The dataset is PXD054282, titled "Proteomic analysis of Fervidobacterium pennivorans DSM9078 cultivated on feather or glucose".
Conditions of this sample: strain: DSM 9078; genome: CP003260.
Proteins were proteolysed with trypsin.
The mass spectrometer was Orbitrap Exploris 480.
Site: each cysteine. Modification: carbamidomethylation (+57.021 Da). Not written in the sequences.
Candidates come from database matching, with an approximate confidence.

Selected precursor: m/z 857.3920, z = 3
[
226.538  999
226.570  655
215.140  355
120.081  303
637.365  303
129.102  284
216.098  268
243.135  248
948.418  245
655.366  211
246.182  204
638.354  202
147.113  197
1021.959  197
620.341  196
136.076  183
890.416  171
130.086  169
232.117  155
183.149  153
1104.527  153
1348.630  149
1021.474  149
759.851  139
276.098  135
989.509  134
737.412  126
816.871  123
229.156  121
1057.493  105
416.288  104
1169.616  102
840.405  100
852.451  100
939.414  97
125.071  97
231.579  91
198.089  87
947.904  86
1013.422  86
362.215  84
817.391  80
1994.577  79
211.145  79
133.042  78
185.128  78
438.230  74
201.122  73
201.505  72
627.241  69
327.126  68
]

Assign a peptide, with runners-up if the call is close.
1. LENTAFDFNGNGWDHDTGYGLVK 99%

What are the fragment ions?
120.081 Imm-F
129.102 y1-H2O
130.086 y1-NH3
136.076 Imm-Y
147.113 y1
215.140 a2
229.156 y2-NH3
243.135 b2
246.182 y2
416.288 y4
737.412 y7
759.851 y14^2+
816.871 y15^2+
852.451 y8
890.416 y16^2+
939.414 y17-NH3^2+
947.904 y17^2+
989.509 y9
1021.474 y18^2+
1104.527 y10